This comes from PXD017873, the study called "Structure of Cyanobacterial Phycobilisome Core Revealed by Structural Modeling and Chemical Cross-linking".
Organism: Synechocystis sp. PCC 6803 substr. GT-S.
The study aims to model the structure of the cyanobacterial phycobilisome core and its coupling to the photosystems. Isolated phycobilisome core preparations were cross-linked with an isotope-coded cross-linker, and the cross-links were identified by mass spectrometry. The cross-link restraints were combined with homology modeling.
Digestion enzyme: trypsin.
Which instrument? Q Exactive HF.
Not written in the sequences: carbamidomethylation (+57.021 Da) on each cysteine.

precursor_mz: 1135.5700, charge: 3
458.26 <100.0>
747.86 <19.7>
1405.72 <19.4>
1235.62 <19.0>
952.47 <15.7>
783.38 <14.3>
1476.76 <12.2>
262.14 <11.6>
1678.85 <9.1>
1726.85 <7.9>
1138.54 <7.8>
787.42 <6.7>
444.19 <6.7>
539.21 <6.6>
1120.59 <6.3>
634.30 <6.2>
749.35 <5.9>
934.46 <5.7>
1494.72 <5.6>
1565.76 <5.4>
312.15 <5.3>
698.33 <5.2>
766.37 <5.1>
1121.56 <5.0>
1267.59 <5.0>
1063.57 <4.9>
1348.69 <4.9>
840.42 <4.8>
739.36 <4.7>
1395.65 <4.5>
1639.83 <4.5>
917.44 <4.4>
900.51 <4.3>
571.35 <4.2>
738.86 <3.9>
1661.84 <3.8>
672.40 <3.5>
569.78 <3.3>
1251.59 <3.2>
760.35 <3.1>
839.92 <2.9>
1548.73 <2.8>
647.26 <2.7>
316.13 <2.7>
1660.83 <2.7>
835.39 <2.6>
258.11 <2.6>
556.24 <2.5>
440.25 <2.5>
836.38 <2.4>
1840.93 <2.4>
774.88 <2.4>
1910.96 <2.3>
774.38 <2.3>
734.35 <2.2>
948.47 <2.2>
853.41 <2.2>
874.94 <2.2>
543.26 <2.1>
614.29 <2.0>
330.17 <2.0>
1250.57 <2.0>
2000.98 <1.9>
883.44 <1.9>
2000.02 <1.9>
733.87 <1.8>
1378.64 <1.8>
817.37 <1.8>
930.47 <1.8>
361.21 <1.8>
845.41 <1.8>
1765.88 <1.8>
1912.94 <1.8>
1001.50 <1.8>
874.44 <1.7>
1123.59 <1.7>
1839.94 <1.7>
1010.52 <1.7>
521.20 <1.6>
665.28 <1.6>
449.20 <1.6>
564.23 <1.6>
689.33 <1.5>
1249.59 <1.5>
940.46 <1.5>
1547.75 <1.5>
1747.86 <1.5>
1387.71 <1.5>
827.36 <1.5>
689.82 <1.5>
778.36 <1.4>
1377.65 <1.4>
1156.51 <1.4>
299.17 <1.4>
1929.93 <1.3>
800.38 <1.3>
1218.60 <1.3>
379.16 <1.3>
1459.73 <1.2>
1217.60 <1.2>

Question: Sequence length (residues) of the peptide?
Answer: Its length is 31 residues.

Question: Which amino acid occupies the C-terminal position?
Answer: Residue: lysine (K).

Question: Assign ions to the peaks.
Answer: internal EQ 258.11, y2 262.14, internal QVA 299.17, internal PVD 312.15, internal WE 316.13, internal IDT 330.17, y3 361.21, internal SYAG 379.16, y4-H2O 440.25, internal WEQ 444.19, internal LN(+0.98)GY 449.20, y4 458.26, b5-NH3 539.21, internal VWEQ 543.26, b5 556.24, y5 571.35, y6 672.40, b7-NH3 749.35, b7 766.37, y7 787.42, b8-H2O 835.39, b8-NH3 836.38, b8 853.41, y8 900.51, b9-H2O 934.46, b9 952.47, y9 1063.57, y10 1120.59, b10 1138.54, y11-H2O 1217.60, y11-NH3 1218.60, y11 1235.62, b11-H2O 1249.59, b11-NH3 1250.57, b11 1267.59, y12 1348.69, b12-H2O 1377.65, b12-NH3 1378.64, y13-H2O 1387.71, b12 1395.65, y13 1405.72, y14-NH3 1459.73, y14 1476.76, b13 1494.72, b14-H2O 1547.75, b14-NH3 1548.73, b14 1565.76, y15 1639.83, b15-H2O 1660.83, b15-NH3 1661.84, b15 1678.85, y16 1726.85, b16-H2O 1747.86, b16 1765.88, y17 1839.94, y18 1910.96

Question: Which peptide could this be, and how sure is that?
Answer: QPENSPLSVWEQVAISYAGLN(+0.98)GYIDTIPVDK [strong, 95%]